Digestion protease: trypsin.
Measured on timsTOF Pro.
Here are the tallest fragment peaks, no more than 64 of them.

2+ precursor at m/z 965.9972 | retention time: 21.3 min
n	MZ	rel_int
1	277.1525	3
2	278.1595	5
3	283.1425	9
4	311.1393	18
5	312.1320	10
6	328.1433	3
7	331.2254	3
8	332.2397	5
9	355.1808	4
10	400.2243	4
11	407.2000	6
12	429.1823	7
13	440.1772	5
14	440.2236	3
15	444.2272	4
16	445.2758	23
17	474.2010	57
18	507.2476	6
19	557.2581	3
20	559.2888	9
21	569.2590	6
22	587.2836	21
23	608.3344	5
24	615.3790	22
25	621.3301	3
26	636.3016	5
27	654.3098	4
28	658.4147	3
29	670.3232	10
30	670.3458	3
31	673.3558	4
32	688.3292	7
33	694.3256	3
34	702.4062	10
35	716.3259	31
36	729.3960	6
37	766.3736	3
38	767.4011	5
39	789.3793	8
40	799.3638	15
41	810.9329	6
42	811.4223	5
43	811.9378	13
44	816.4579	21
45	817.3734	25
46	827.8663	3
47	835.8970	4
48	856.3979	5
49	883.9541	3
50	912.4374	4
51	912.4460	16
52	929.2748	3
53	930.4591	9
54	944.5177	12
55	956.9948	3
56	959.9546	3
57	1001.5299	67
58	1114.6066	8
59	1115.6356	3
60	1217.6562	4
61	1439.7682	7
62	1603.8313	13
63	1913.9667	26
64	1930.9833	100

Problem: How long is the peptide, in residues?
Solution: The peptide has 17 residues.

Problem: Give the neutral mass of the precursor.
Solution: M = (m/z − 1.00728) × 2 = 1929.980 Da.

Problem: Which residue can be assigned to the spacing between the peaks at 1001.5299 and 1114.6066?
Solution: Taking the difference yields 113.0767, in agreement with leucine or isoleucine (L/I), residue mass 113.0841.

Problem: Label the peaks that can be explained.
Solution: 277.1525 = internal YL; 283.1425 = a2+; 311.1393 = b2+; 400.2243 = y8-NH3++; 445.2758 = y4+; 474.2010 = b3+; 559.2888 = a4+; 569.2590 = internal YYLE; 587.2836 = b4+; 608.3344 = y12++; 615.3790 = y6+; 688.3292 = a5+; 702.4062 = y7+; 716.3259 = b5+; 729.3960 = y14++; 789.3793 = a6+; 799.3638 = b6-H2O+; 810.9329 = y15++; 816.4579 = y8+; 817.3734 = b6+; 883.9541 = y16-NH3++; 912.4460 = b7-H2O+; 930.4591 = b7+; 944.5177 = y9+; 956.9948 = p-H2O++; 1001.5299 = y10+; 1114.6066 = y11+; 1439.7682 = y14-H2O+; 1603.8313 = y15-NH3+; 1930.9833 = p+

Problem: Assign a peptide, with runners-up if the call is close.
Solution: FYYLETLGQNSGINAIK 0.99